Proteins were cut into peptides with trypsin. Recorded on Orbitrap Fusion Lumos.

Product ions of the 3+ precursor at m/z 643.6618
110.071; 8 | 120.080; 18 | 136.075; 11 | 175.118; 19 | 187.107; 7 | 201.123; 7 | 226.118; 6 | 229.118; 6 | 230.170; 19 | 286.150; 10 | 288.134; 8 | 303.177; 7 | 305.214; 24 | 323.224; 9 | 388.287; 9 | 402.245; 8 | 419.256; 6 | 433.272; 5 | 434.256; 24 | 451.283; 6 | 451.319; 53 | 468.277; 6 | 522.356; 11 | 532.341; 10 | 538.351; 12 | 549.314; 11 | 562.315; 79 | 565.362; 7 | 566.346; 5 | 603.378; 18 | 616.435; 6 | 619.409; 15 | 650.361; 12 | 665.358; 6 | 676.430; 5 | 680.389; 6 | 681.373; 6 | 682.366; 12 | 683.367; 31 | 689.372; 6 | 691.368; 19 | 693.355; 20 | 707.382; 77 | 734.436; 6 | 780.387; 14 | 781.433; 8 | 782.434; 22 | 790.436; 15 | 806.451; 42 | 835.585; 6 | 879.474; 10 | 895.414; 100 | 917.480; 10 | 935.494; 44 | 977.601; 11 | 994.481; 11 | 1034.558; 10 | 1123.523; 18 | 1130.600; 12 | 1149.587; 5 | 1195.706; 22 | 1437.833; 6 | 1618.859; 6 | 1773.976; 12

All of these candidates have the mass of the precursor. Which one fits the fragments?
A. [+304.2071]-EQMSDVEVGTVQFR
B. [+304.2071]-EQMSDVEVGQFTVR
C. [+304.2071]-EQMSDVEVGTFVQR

C, sequence [+304.2071]-EQMSDVEVGTFVQR. Matches among the b and y ions: 15 for A, 14 for B and 17 for C.

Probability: 0.99
Peak annotations: [(175.12, "y1+"), (303.18, "y2+"), (402.25, "y3+"), (549.31, "y4+"), (650.36, "y5+"), (707.38, "y6+"), (806.45, "y7+"), (935.49, "y8+"), (1034.56, "y9+"), (1149.59, "y10+"), (434.26, "b1+"), (562.32, "b2+"), (693.36, "b3+"), (780.39, "b4+"), (895.41, "b5+"), (994.48, "b6+"), (1123.52, "b7+"), (286.15, "y2-NH3+"), (689.37, "y6-H2O+"), (917.48, "y8-H2O+"), (665.36, "a3+"), (201.12, "internal VE-CO"), (229.12, "internal VE"), (120.08, "Imm-F"), (305.21, "tag ion")]